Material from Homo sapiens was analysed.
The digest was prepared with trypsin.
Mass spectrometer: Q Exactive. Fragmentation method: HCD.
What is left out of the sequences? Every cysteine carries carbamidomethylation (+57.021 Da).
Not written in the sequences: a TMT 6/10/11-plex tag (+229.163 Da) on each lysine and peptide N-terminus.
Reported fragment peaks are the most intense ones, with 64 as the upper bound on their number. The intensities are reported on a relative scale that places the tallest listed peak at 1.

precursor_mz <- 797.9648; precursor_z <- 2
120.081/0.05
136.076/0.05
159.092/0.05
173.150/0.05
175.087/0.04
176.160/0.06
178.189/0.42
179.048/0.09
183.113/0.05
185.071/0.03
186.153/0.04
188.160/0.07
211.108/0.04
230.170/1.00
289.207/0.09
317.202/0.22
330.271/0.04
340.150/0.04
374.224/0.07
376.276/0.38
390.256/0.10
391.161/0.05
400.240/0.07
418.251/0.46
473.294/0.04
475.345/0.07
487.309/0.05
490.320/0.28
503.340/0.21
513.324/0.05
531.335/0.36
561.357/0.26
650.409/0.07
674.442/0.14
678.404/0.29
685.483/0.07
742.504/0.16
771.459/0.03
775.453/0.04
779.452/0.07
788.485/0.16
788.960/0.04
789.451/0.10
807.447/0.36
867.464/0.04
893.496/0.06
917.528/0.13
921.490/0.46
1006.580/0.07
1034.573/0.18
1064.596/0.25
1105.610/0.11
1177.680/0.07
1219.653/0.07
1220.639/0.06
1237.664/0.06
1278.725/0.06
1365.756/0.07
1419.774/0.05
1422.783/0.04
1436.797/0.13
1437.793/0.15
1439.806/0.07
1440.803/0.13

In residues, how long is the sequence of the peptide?
Residues: 10.

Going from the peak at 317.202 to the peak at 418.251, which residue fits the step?
Taking the difference yields 101.049, in agreement with threonine (T), residue mass 101.048.

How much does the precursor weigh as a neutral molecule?
It is 1593.915 Da, since (m/z − 1.00728) × 2 gives that value.

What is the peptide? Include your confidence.
STIFENLANK
Chance of being right: 99%

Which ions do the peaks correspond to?
230.17 whole tag; 418.25 b2; 921.49 b6; 376.28 y1; 531.34 b3; 807.45 b5; 678.40 b4; 490.32 y2; 561.36 y3; 1064.60 y7; 317.20 b1; 503.34 a3; 1034.57 b7; 788.49 y5; 674.44 y4; 917.53 y6; 1105.61 b8; 789.45 prec-NH3++; 390.26 a2; 289.21 a1; 1006.58 a7; 400.24 b2-H2O; 650.41 a4; 1177.68 y8; 1219.65 b9; 779.45 a5; 893.50 a6; 1278.73 y9; 513.32 b3-H2O; 391.16 FEN internal; 120.08 immonium F; 788.96 prec-H2O++; 473.29 y2-NH3; 771.46 y5-NH3

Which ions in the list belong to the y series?
y1, y2, y3, y4, y5, y6, y7, y8 and y9.

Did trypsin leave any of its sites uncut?
None were missed.

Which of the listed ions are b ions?
b1, b2, b3, b4, b5, b6, b7, b8 and b9.